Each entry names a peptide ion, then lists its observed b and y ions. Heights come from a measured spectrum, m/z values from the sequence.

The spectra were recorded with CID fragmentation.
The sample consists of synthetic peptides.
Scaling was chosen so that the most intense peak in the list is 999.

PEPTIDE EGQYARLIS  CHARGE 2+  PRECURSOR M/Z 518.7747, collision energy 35
219.134	30	y2
280.182	20	y5++
315.130	40	b3
332.218	20	y3
353.169	20	b6++
409.711	210	b7++
425.743	70	y7++
454.253	30	y8++
466.253	999	b8++
478.193	40	b4
488.319	150	y4
549.230	90	b5
559.356	140	y5
705.331	50	b6
722.420	130	y6
818.416	180	b7
931.500	40	b8

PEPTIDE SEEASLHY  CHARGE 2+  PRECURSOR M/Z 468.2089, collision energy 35
182.081	80	y1
217.082	529	b2
319.140	80	y2
346.124	160	b3
360.172	20	y6++
377.672	120	b7++
417.162	120	b4
424.693	20	y7++
432.224	70	y3
504.194	30	b5
519.256	270	y4
590.293	380	y5
617.278	20	b6
719.336	999	y6
754.337	100	b7

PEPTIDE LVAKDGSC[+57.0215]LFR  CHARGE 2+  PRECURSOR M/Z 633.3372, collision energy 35
213.160	60	b2
284.197	40	b3
322.187	40	y2
412.292	40	b4
416.205	20	b8++
435.271	30	y3
491.742	250	y8++
527.319	999	b5
546.281	10	b10++
576.795	210	y10++
584.340	30	b6
595.302	60	y4
671.372	20	b7
682.334	60	y5
739.356	450	y6
831.403	10	b8
854.383	959	y7
944.487	20	b9
982.477	150	y8
1053.515	350	y9
1091.555	60	b10

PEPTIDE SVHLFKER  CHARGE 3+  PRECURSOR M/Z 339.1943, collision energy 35
175.119	20	y1
187.108	50	b2
290.166	40	y4++
304.162	50	y2
324.167	30	b3
346.708	50	y5++
415.238	999	y6++
432.257	30	y3
437.251	10	b4
464.772	50	y7++
579.325	50	y4
692.409	10	y5

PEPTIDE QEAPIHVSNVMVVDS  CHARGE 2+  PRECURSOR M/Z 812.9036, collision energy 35
258.108	20	b2
320.145	50	y3
329.146	50	b3
419.214	40	y4
426.198	10	b4
488.746	10	b9++
538.280	120	b10++
539.282	70	b5
543.766	10	y10++
550.254	100	y5
600.308	20	y11++
603.800	370	b11++
648.834	20	y12++
649.323	30	y6
653.335	999	b12++
676.341	30	b6
684.353	20	y13++
702.869	290	b13++
748.874	20	y14++
760.382	529	b14++
763.365	20	y7
775.410	80	b7
850.398	30	y8
862.442	20	b8
949.466	30	y9
976.485	40	b9
1075.553	260	b10
1086.525	40	y10
1199.609	70	y11
1206.594	150	b11
1296.662	70	y12
1305.662	250	b12
1367.699	40	y13
1404.730	10	b13

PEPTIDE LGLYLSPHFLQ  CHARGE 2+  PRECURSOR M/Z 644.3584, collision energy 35
260.160	80	y2
284.197	180	b3
421.232	60	y7++
441.248	60	b8++
447.260	230	b4
502.764	60	y8++
514.782	160	b9++
544.288	360	y4
559.306	150	y9++
560.344	739	b5
571.324	260	b10++
587.816	210	y10++
728.373	999	y6
841.457	979	y7
1004.520	300	y8
1028.556	120	b9
1141.641	240	b10
1174.625	60	y10

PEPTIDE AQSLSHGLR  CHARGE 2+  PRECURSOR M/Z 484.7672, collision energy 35
175.119	160	y1
200.103	250	b2
241.645	30	y4++
285.161	60	y5++
287.135	130	b3
288.203	60	y2
312.659	40	b6++
341.169	70	b7++
345.224	200	y3
385.219	519	y7++
397.711	60	b8++
400.219	160	b4
449.249	290	y8++
569.315	539	y5
624.310	80	b6
681.331	50	b7
682.399	280	y6
769.432	999	y7
794.416	180	b8

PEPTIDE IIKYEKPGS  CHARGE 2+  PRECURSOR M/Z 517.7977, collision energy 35
227.175	70	b2
260.124	100	y3
355.270	30	b3
388.219	70	y4
404.714	999	y7++
436.766	20	b7++
461.256	190	y8++
465.276	40	b8++
647.376	40	b5
680.325	509	y6
775.471	50	b6
808.420	400	y7
921.504	10	y8

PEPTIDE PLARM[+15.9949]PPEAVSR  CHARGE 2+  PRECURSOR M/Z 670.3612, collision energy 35
211.144	50	b2
262.151	40	y2
282.181	40	b3
329.680	20	y6++
341.689	20	b6++
361.219	20	y3
432.257	999	y4
438.282	290	b4
451.724	10	y8++
454.737	60	b8++
490.255	120	b9++
529.774	70	y9++
539.789	140	b10++
561.299	60	y5
565.293	130	y10++
583.305	140	b11++
585.318	370	b5
621.835	240	y11++
658.352	110	y6
682.370	30	b6
755.405	729	y7
779.423	10	b7
902.440	260	y8
908.466	549	b8
979.503	90	b9
1058.541	20	y9
1078.571	130	b10
1165.603	80	b11

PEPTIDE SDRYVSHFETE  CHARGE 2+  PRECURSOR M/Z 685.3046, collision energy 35
249.108	60	y2
359.167	20	b3
378.151	40	y3
423.199	120	b7++
496.733	250	b8++
522.231	30	b4
525.219	50	y4
561.254	999	b9++
584.275	130	y9++
611.778	500	b10++
621.299	240	b5
662.278	80	y5
708.331	110	b6
749.310	130	y6
845.390	340	b7
848.378	10	y7
992.458	190	b8
1011.442	20	y8
1121.501	70	b9

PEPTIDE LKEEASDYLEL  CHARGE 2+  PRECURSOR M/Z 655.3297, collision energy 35
242.186	50	b2
261.145	110	y2
329.674	30	b6++
371.229	30	b3
374.229	40	y3
387.187	30	b7++
500.271	70	b4
525.261	110	b9++
537.292	110	y4
571.309	260	b5
589.782	999	b10++
598.788	100	y10++
739.351	90	y6
773.368	140	b7
810.388	60	y7
936.431	190	b8
939.431	10	y8
1049.515	549	b9
1068.473	60	y9
1178.558	220	b10
1196.568	20	y10

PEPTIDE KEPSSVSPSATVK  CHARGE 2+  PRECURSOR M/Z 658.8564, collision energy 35
246.181	20	y2
258.145	50	b2
314.669	10	b6++
345.195	20	y7++
347.229	30	y3
355.198	40	b3
418.266	20	y4
442.230	50	b4
450.227	20	b9++
481.761	40	y10++
505.298	10	y5
529.262	50	b5
530.288	310	y11++
536.269	50	b11++
585.804	70	b12++
594.809	170	y12++
602.351	170	y6
628.330	190	b6
689.383	380	y7
715.362	30	b7
788.451	110	y8
875.483	90	y9
899.447	60	b9
962.515	80	y10
970.484	20	b10
1059.568	999	y11
1071.532	50	b11
1170.600	110	b12
1188.611	100	y12

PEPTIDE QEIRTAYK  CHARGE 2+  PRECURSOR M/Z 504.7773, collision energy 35
258.108	999	b2
310.176	333	y2
319.685	166	y5++
376.227	333	y6++
431.725	500	b7++
482.261	666	y4
638.362	666	y5
699.378	333	b6
751.446	500	y6
862.442	666	b7
880.489	333	y7